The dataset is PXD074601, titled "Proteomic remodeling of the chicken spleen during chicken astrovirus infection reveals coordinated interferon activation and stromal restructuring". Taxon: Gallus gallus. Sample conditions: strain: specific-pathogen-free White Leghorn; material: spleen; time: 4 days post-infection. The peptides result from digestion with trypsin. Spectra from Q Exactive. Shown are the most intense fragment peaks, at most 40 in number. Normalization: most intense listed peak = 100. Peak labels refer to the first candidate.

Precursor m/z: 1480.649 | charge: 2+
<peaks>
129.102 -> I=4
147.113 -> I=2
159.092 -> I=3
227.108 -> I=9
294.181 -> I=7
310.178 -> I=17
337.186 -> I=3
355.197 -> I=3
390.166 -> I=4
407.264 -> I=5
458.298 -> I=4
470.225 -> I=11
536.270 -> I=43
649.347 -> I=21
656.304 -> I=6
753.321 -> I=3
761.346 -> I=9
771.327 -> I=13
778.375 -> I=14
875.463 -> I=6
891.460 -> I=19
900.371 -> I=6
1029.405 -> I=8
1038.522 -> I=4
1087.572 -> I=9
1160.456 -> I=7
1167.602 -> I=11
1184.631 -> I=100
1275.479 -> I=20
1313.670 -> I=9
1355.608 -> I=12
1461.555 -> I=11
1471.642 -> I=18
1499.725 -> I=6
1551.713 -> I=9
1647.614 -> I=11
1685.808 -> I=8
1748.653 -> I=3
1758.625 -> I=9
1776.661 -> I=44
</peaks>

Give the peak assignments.
1184.631 = y10 | 1776.661 = b14 | 536.270 = y4 | 1275.479 = b10 | 891.460 = y7 | 1471.642 = parent-18^2+ | 310.178 = y2 | 778.375 = y6 | 771.327 = b6 | 1167.602 = y10-17 | 1461.555 = b12 | 1647.614 = b13 | 470.225 = b4 | 1758.625 = b14-18 | 1087.572 = y9 | 1313.670 = y11 | 761.346 = y6-17 | 1685.808 = y14 | 1029.405 = b8 | 294.181 = internal-PPV | 1160.456 = b9 | 900.371 = b7 | 1499.725 = y12 | 656.304 = b5 | 407.264 = internal-PPVI | 129.102 = y1-18 | 390.166 = internal-PEY | 337.186 = b3-18 | 159.092 = imm W | 355.197 = b3 | 753.321 = b6-18 | 147.113 = y1

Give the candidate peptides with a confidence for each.
KPEDWDEEMDGEWEPPVIQNPEYK, 0.99

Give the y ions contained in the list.
y1, y2, y4, y6, y7, y9, y10, y11, y12 and y14.

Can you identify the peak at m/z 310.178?
Peak m/z 310.178 -> y2: the last 2 residues (YK), charge 1+.

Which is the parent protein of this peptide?
Calreticulin (CALR, A0A8V0X980), residues 254 to 277; number of other genes with the same peptide: 1.

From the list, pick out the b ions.
b3, b4, b5, b6, b7, b8, b9, b10, b12, b13 and b14.